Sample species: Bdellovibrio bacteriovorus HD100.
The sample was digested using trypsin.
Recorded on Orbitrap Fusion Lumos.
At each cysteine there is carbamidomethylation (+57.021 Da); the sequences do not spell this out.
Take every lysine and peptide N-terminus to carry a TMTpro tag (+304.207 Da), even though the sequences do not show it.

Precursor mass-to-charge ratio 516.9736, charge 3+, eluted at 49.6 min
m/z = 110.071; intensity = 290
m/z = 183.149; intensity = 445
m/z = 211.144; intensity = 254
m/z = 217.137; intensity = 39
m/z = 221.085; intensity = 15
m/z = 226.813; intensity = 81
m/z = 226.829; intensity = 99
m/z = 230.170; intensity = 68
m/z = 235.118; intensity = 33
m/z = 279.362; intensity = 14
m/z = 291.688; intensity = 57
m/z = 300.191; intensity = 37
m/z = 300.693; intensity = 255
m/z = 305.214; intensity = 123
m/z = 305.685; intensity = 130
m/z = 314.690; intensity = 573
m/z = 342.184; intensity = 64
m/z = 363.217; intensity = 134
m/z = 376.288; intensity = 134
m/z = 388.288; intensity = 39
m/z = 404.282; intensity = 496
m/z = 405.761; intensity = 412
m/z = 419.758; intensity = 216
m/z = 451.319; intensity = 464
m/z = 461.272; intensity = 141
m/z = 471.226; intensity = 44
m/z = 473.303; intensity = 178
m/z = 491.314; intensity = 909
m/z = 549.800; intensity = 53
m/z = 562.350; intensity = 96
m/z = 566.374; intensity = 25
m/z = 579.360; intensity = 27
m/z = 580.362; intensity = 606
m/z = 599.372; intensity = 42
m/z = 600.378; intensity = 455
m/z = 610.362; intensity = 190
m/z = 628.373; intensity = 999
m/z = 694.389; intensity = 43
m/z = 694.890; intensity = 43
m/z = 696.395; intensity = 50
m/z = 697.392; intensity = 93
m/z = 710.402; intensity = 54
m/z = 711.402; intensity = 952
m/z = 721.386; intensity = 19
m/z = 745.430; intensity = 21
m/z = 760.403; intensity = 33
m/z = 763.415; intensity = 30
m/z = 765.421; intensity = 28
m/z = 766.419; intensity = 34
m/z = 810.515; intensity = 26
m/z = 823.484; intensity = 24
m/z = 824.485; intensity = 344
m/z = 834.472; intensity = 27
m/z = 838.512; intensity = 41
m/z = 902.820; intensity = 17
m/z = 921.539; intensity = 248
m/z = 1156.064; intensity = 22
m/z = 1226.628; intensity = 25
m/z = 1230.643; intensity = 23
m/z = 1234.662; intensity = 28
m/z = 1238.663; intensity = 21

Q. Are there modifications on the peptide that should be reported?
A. None to report.

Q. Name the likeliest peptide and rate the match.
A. VSHPLMEK
Certainty: 0.99

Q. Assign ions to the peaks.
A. 451.319 = y(1); 580.362 = y(2); 711.402 = y(3); 824.485 = y(4); 921.539 = y(5); 461.272 = y(5)^2; 404.282 = b(1); 491.314 = b(2); 628.373 = b(3); 314.690 = b(3)^2; 363.217 = b(4)^2; 838.512 = b(5); 419.758 = b(5)^2; 549.800 = b(7)^2; 562.350 = y(2)-H2O; 473.303 = b(2)-H2O; 610.362 = b(3)-H2O; 305.685 = b(3)-H2O^2; 376.288 = a(1); 600.378 = a(3); 810.515 = a(5); 183.149 = PL-CO internal; 211.144 = PL internal; 235.118 = HP internal; 342.184 = PLM internal; 471.226 = PLME internal; 110.071 = immonium H; 305.214 = whole tag

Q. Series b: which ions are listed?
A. b1, b2, b3, b4, b5 and b7.

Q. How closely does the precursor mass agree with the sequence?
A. Theory gives m/z 516.9736; the error is then -0.1 ppm.

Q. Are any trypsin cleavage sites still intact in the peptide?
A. Zero missed sites.